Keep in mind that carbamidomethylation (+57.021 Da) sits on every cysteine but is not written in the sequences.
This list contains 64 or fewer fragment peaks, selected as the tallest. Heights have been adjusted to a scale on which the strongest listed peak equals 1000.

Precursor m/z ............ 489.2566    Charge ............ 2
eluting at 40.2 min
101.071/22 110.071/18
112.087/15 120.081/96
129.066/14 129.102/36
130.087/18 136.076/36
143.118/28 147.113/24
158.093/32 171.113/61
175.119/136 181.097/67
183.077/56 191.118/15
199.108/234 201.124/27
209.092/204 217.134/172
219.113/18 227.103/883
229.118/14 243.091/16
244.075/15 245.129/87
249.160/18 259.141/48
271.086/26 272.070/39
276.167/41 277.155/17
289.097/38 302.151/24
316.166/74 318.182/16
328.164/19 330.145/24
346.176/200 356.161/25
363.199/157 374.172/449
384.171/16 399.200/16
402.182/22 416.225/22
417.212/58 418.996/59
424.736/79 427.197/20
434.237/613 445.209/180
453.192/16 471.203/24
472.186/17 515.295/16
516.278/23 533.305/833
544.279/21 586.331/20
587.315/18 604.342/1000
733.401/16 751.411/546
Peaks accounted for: y1 +R 175.119; y2 +T 276.167; y3 +S 363.199; y4 +A 434.237; y5 +V 533.305; y6 +A 604.342; y7 +F 751.411; y8 2+ +P 424.736; b2 +(fo)-TP 227.103; b3 +F 374.172; b4 +A 445.209; b5 +V 544.279; y1-NH3 158.093; y2-NH3 259.141; y4-H2O 416.225; y4-NH3 417.212; y5-H2O 515.295; y5-NH3 516.278; y6-H2O 586.331; y6-NH3 587.315; y7-H2O 733.401; b2-H2O 209.092; b3-H2O 356.161; b4-H2O 427.197; a2 199.108; a3 346.176; int(AV-CO) 143.118; int(AV) 171.113; int(FA-CO) 191.118; int(PF-CO) 217.134; int(FA) 219.113; int(PF) 245.129; int(PFA) 316.166; int(FAV) 318.182; imm. R-NH3 112.087; imm. F 120.081
Proposed sequence: (fo)-TPFAVASTR, 0.90
Modified residues: formylation on the N-terminus; Chemical formula: C43H68N12O14; Theoretical neutral mass: 976.4978 Da; Share of listed intensity explained: 90%; Protein match: Alpha-1B-glycoprotein (A1bg, Q19LI2); Position in protein: 459-467; Precursor neutral mass: 976.499 Da

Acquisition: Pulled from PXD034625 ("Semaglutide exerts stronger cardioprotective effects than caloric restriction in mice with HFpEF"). The specimen is from Mus musculus. Sample details: material: blood plasma. Proteins were cut into peptides with trypsin. Frag. method: HCD.